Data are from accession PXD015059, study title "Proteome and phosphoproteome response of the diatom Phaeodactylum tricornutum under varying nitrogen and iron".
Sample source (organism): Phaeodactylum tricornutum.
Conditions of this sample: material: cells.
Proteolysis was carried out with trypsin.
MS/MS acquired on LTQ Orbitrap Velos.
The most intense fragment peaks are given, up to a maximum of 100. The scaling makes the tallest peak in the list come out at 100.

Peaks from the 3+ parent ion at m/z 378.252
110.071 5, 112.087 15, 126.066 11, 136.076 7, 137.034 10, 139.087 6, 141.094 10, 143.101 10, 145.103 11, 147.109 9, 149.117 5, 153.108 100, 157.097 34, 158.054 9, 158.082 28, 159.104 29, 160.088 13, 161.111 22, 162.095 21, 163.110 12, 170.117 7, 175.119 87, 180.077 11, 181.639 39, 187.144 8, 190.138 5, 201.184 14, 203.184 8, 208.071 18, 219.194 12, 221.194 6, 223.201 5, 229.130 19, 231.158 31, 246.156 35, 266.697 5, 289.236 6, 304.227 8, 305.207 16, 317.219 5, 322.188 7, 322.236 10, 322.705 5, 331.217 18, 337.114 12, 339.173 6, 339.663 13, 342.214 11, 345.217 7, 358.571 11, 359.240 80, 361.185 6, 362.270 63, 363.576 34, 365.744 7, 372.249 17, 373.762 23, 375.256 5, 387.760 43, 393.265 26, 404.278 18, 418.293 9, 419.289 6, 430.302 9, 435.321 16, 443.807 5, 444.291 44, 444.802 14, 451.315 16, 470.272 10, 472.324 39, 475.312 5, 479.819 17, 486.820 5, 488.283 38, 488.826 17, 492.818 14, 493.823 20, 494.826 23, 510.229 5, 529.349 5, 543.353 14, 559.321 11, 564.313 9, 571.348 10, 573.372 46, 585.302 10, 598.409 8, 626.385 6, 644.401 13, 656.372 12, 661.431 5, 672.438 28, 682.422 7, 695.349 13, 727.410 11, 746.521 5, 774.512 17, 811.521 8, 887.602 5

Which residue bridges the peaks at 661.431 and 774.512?
The spacing of 113.081 matches leucine or isoleucine (L/I), whose residue mass is 113.084.

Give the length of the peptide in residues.
It contains 7 residues.

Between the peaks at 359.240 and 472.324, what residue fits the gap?
Difference 113.084, in line with leucine or isoleucine (L/I) (residue mass 113.084).

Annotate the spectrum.
ion	m/z
y1 +R	175.119
y2 +A	246.156
y3 +L	359.240
y4 +I	472.324
y5 +T	573.372
y6 +V	672.438
b1^2 +[iTRAQ8plex]-R	231.158
b3 +VT	661.431
b3^2	331.217
b4 +I	774.512
b4^2	387.760
b5 +L	887.602
b6^2 +A	479.819
y2-NH3	229.130
y3-NH3	342.214
b2-NH3	543.353
b3-NH3	644.401
b3-NH3^2	322.705
a4	746.521
p-H2O^3	372.249
imm. R-NH3	112.087

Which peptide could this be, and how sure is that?
#1 [iTRAQ8plex]-RVTILAR (near certain)

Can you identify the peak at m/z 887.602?
The identity of the m/z 887.602 peak is b5: the first 5 residues (RVTIL), charge 1+.